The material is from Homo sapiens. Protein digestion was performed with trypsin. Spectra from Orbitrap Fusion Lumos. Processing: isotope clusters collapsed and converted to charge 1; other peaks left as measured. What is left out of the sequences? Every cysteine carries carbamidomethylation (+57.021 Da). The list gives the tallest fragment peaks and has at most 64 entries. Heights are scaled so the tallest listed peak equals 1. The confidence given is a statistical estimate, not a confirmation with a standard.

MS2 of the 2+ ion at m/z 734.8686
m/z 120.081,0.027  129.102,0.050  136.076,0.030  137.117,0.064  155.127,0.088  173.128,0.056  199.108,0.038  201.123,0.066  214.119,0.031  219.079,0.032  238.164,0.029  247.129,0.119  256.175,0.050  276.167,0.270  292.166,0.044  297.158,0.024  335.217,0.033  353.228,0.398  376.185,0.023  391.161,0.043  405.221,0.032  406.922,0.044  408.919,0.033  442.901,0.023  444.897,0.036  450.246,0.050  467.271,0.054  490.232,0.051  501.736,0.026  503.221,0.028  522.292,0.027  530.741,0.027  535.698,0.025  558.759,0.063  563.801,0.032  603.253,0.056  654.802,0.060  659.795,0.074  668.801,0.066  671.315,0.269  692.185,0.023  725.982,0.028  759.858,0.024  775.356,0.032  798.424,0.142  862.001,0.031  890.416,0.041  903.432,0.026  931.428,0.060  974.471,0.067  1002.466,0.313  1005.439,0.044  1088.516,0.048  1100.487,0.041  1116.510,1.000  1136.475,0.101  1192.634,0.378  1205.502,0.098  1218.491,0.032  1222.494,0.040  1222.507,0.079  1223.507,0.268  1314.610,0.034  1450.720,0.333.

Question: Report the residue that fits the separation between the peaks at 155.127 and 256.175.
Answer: Gap 101.048: threonine (T), residue mass 101.048.

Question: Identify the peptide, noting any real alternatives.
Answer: GGNR(+10.01)FEPYANPTK(+8.01)
Estimated probability: 99%

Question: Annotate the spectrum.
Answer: 120.081 imm F, 136.076 imm Y, 137.117 y1-H2O, 155.127 y1, 199.108 PT internal, 238.164 y2-H2O, 256.175 y2, 335.217 y3-H2O, 353.228 y3, 450.246 y4-NH3, 467.271 y4, 501.736 b9^2, 558.759 b10^2, 671.315 b6, 798.424 y7, 903.432 a8, 931.428 b8, 974.471 a9, 1002.466 b9, 1088.516 a10, 1116.510 b10, 1314.610 b12

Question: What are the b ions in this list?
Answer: b6, b8, b9, b10 and b12.

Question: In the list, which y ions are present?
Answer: y1, y2, y3, y4 and y7.

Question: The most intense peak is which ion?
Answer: Peak at m/z 1116.510, assigned b10: the first 10 residues (GGNRFEPYAN), charge 1+.

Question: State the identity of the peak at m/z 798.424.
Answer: The ion at m/z 798.424 is y7, corresponding to the last 7 residues (PYANPTK), charge 1+.